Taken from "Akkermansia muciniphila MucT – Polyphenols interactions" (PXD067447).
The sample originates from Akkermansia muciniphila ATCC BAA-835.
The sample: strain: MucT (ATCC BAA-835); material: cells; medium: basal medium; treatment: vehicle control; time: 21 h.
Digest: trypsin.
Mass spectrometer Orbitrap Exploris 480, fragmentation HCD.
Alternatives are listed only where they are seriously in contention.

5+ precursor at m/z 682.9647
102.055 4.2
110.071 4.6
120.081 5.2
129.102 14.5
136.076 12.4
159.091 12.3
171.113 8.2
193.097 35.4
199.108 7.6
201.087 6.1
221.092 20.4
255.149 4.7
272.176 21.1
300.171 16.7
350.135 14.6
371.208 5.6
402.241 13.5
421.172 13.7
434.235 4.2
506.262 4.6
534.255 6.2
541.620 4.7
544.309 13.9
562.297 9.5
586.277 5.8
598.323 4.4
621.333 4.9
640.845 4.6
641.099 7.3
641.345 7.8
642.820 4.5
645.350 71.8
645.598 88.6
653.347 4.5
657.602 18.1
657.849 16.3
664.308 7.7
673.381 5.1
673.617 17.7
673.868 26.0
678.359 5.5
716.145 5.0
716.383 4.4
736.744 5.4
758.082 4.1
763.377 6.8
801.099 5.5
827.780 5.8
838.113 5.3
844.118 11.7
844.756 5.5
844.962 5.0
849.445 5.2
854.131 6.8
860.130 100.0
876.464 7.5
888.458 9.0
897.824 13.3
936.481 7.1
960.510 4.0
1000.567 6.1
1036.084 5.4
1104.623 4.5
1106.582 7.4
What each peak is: 434.24 y4, 562.30 y5, 402.24 y7²⁺, 1000.57 y18²⁺, 1036.08 y19²⁺, 1104.62 y20²⁺, 736.74 y20³⁺, 827.78 y23³⁺, 860.13 y24³⁺, 897.82 y25³⁺, 221.09 b2, 350.14 b3, 421.17 b4, 534.26 b5, 193.10 a2, 506.26 a5, 371.21 int ALW, 102.06 E immonium, 110.07 H immonium, 136.08 Y immonium, 159.09 W immonium
Suggested sequence: GYEALWLPGTDHAGIATQVRVEKDLKQTTGR, probability 90%
Mods: none | Mass error: +3.8 ppm | From protein: Valine--tRNA ligase (valS, B2UMS7) | Protein positions: 73-103 | Species: Akkermansia muciniphila | Precursor neutral mass: 3409.787 Da | Residues whose order the peaks leave open: G1-Y2, G9-D11, G14-D24, L25-K26, T28-R31